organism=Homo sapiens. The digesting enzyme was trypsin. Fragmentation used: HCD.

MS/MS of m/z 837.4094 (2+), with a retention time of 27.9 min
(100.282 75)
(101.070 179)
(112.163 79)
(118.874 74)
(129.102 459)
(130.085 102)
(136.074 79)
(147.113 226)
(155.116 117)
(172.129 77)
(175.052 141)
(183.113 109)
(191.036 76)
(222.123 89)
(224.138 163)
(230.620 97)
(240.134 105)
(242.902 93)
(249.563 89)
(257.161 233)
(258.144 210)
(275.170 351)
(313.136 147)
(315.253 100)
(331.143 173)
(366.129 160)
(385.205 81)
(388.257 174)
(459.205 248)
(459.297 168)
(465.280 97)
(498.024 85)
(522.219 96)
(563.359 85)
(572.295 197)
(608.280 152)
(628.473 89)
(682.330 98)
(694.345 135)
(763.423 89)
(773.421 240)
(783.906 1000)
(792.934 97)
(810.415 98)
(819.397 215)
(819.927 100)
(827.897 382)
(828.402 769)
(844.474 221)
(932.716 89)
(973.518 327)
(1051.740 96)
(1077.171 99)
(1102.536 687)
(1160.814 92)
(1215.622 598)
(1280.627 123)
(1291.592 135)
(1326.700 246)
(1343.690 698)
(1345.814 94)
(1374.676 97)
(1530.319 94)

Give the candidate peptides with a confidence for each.
(+42.01)-C(+57.02)KQLEEEQQALQK 0.99

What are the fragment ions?
y1 147.113 | y2 275.170 | y3 388.257 | y4 459.297 | y9 1102.536 | y10 1215.622 | y11 1343.690 | b2 331.143 | b3 459.205 | b4 572.295 | b9²⁺ 608.280 | y1-H2O 129.102 | y1-NH3 130.085 | y2-H2O 257.161 | y2-NH3 258.144 | b2-H2O 313.136 | a1 175.052 | p-H2O²⁺ 828.402 | Q immonium 101.070

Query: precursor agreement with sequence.
Referenced to the computed m/z of 837.4118, the error is -2.9 ppm.

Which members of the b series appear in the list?
b2, b3, b4 and b9.